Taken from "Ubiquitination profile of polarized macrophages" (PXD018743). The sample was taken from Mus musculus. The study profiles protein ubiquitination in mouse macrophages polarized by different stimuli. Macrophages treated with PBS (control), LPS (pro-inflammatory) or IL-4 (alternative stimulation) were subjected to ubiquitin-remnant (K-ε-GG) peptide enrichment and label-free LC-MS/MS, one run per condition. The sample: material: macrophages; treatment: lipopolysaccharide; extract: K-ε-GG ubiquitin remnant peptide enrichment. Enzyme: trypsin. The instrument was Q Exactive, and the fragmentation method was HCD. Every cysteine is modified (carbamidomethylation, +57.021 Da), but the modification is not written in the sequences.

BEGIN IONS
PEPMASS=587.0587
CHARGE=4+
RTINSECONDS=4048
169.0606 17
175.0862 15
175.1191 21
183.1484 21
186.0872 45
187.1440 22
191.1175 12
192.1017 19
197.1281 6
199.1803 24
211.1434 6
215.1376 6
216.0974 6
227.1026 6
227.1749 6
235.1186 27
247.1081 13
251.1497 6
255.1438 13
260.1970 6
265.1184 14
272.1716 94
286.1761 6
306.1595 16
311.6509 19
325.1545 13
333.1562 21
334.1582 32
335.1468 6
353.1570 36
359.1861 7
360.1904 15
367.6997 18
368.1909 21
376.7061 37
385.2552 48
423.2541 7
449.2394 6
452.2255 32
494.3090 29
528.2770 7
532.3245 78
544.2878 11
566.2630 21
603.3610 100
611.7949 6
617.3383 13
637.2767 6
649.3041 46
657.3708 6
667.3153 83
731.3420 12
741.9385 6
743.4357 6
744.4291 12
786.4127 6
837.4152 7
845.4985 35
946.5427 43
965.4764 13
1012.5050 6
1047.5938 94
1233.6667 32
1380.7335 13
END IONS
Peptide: SQHVNTLGQFWTTK[+114.0429]AFLPR
Assignment confidence: confident, 99%
Modified residues: a diglycine remnant of ubiquitin on K14
Calculated monoisotopic mass: 2344.2076 Da
Mass error: -0.8 ppm
Share of listed intensity explained: 71%
Bonds covered: 16 of 18
From protein: Short-chain dehydrogenase/reductase 3 (Dhrs3, O88876)
Residues: 143-161
Organism: Mus musculus
Order not shown by the fragments: S1-Q2, L7-G8
Interpreted peaks: y1 at 175.12; int. LP-28 at 183.15; int. GQ at 186.09; int. TL-28 at 187.14; int. TL-18 at 197.13; int. LP at 211.14; int. TL at 215.14; b2 at 216.10; y2-17 at 255.14; y2 at 272.17; b6-18^2+ at 325.15; int. GQF at 333.16; b6^2+ at 334.16; b3-18 at 335.15; b3 at 353.16; y3 at 385.26; y6^2+ at 423.25; b4 at 452.23; y4 at 532.32; b5 at 566.26; y5 at 603.36; y9^2+ at 617.34; b6-18 at 649.30; b6 at 667.32; b8 at 837.42; y6 at 845.50; y7 at 946.54; b9 at 965.48; y8 at 1047.59; y9 at 1233.67; y10 at 1380.73